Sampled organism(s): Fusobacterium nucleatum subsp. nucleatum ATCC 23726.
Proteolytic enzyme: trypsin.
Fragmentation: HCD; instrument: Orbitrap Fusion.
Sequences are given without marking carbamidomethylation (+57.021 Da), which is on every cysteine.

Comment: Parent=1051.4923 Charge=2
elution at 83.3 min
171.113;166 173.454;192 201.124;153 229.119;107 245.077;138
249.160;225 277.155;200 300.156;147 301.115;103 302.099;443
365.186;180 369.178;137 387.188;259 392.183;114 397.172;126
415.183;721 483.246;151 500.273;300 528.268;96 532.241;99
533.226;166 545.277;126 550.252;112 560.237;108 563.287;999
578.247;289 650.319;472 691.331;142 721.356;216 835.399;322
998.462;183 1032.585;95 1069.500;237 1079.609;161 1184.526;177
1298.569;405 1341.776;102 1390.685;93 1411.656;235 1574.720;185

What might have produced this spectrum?
IGEDIYINDAYNASPTSMK
Match confidence: near certain, 99%
Could also be: none in contention

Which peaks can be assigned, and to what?
171.113 = b2, 201.124 = internal-DI-CO, 229.119 = internal-DI, 245.077 = internal-ED, 249.160 = internal-IY-CO, 277.155 = internal-IY, 300.156 = b3, 301.115 = internal-NDA, 302.099 = internal-GED, 365.186 = y3, 387.188 = a4, 392.183 = internal-DIY, 397.172 = b4-H2O, 415.183 = b4, 500.273 = a5, 528.268 = b5, 545.277 = y5-H2O, 563.287 = y5, 650.319 = y6, 691.331 = b6, 721.356 = y7, 835.399 = y8, 998.462 = y9, 1069.500 = y10, 1184.526 = y11, 1298.569 = y12, 1411.656 = y13, 1574.720 = y14

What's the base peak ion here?
The ion y5 accounts for m/z 563.287: the last 5 residues (PTSMK), charge 1+.